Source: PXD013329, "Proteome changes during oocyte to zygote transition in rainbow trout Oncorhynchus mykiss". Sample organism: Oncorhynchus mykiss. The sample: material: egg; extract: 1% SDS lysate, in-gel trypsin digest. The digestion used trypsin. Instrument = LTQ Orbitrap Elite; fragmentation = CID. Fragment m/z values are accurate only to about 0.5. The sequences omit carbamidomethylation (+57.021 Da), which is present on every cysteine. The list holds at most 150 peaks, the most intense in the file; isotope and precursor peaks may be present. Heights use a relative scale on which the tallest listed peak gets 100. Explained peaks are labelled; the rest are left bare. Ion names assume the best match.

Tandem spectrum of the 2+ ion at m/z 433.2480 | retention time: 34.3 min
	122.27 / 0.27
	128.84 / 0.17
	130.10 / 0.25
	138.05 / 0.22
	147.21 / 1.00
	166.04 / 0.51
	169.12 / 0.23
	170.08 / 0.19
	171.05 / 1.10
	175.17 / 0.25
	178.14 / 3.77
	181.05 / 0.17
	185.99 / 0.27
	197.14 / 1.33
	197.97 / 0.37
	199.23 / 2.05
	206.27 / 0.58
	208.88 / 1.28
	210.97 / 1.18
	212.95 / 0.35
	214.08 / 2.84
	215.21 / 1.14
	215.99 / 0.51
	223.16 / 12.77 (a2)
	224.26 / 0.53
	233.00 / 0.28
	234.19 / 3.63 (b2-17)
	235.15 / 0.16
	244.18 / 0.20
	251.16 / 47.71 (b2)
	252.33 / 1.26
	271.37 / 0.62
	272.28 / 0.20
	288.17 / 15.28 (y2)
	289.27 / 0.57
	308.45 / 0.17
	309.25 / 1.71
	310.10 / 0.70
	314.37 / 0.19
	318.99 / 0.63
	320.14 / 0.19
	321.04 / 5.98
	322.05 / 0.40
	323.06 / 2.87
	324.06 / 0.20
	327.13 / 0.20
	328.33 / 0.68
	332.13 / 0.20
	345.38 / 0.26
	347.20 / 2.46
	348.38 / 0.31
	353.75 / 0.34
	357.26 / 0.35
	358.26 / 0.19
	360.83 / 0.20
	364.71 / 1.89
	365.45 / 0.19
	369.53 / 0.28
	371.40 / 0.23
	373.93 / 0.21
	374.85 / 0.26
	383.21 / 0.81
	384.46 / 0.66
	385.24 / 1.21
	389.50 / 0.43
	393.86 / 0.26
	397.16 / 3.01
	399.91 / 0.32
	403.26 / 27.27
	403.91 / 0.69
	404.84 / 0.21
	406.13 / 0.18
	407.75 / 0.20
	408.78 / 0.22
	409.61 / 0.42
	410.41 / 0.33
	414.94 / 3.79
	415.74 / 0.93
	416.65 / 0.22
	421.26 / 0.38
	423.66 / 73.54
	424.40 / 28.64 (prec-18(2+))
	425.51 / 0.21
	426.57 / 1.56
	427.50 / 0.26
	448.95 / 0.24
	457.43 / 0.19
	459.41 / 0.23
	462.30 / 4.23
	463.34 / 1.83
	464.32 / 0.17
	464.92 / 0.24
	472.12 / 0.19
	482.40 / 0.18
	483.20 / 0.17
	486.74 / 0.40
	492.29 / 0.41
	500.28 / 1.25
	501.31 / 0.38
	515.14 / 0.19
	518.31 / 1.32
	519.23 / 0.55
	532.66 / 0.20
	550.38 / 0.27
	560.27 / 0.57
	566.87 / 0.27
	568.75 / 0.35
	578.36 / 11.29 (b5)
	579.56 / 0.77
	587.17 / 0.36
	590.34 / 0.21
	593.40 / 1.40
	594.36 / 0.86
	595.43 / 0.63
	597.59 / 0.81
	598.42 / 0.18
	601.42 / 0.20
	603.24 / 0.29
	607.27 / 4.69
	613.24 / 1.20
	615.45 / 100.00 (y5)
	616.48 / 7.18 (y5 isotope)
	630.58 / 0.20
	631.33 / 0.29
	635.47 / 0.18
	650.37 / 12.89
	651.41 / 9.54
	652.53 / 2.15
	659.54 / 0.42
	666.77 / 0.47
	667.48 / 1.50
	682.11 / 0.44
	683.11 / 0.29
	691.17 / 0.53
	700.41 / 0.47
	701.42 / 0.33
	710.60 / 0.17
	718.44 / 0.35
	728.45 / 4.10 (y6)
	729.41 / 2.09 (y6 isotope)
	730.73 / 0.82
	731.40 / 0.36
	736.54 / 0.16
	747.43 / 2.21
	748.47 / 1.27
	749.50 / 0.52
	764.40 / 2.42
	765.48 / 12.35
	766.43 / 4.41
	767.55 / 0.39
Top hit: HLPTEIR 0.95
Modifications: none
Calculated monoisotopic mass: 864.4818 Da
Precursor mass error: -0.4 ppm
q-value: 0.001
Precursor neutral mass: 864.481 Da
Order not fixed by the main ion series: P3-E5, I6-R7